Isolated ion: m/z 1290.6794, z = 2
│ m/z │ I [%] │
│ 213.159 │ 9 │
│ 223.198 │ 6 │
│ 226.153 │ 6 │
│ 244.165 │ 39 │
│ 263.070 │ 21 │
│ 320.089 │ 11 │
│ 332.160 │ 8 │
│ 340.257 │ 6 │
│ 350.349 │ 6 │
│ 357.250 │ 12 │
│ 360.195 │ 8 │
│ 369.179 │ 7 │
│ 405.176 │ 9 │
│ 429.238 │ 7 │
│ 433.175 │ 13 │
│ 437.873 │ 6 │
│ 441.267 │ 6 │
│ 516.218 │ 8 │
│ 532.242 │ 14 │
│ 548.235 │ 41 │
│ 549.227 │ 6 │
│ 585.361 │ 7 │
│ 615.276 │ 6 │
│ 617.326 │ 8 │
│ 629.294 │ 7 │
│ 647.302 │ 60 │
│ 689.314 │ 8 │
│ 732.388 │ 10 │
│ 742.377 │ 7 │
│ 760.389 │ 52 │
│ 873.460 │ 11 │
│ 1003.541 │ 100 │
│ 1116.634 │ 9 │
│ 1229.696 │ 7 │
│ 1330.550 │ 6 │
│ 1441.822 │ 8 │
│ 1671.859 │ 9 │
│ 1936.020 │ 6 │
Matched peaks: 244.165 y2; 357.250 y3; 585.361 y5; 1003.541 y9; 1116.634 y10; 1229.696 y11; 1936.020 y17; 213.159 b2; 360.195 b3; 532.242 b5; 226.153 y2-H2O; 263.070 internal M[+15.9949]D; 320.089 internal M[+15.9949]DG; 332.160 internal PAY; 340.257 internal LLI; 429.238 internal SEVL; 433.175 internal M[+15.9949]DGL; 441.267 internal DVLL; 548.235 internal PAYSE; 647.302 internal PAYSEV
Rank 1: IVM[+15.9949]DGLTYDDVLLIPAYSEVLPK
Certainty: 99%
Modifications: oxidation on M3 | Formula: C119H190N24O37S | Calculated monoisotopic mass: 2579.3444 Da | Precursor mass error: -0.1 ppm | Matched intensity: 69% | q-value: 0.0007 | Measured neutral mass: 2579.344 Da | Residues the ladder does not order: I1-V2, D4-G5, T7-L12, P15-S18, E19-V20, P22-K23

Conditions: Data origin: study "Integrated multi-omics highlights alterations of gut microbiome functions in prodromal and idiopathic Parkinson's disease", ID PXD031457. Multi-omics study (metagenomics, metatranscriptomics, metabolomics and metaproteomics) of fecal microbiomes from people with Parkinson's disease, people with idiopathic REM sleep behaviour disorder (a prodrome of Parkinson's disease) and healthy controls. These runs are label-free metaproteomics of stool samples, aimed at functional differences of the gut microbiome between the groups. Sample conditions: organism: human gut metagenome; material: feces. Protein digestion was performed with trypsin. Measurements were performed with Q Exactive HF as the instrument.